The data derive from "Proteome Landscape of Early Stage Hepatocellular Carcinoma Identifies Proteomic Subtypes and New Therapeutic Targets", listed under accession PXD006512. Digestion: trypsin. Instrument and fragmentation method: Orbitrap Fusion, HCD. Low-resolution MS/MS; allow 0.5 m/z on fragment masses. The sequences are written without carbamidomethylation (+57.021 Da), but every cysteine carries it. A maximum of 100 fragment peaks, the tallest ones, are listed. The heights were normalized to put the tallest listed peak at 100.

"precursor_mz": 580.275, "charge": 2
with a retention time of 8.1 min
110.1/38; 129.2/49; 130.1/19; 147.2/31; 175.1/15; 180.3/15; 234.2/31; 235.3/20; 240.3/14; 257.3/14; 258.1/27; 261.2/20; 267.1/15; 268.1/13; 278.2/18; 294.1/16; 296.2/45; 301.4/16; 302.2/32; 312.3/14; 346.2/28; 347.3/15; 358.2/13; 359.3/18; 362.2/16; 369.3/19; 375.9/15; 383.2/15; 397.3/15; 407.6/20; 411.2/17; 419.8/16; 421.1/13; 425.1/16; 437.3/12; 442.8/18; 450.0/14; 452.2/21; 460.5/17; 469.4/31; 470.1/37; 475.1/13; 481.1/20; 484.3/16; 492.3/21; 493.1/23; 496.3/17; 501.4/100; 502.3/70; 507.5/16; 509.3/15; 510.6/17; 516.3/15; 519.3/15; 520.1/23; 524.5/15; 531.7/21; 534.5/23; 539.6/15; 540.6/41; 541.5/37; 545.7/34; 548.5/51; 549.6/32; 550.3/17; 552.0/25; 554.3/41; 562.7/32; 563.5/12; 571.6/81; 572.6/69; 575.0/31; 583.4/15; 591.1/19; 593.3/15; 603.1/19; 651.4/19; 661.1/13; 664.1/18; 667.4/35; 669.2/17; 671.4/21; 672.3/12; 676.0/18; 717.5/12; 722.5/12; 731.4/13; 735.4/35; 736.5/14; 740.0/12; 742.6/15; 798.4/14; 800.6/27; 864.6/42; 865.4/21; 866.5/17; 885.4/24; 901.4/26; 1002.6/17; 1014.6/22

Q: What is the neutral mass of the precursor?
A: The neutral mass is 1158.535 Da, from (m/z − 1.00728) × 2.

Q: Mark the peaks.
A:
- immonium H, 110.1
- y1-H2O, 129.2
- y1, 147.2
- b3-H2O, 278.2
- b3, 296.2
- y3, 346.2
- b4, 425.1
- y8 2+, 501.4
- y9 2+, 552.0
- b5, 554.3
- p-H2O 2+, 571.6
- b6, 667.4
- y6-H2O, 717.5
- y6, 735.4
- y6 isotope, 736.5
- y7, 864.6
- y7 isotope, 865.4
- b8, 885.4

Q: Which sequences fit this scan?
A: GTHEELM(+15.99)AQK
Assignment confidence: 99%

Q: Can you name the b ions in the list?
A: b3, b4, b5, b6 and b8.

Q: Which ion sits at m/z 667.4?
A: The ion at m/z 667.4 is b6, corresponding to the first 6 residues (GTHEEL), charge 1+.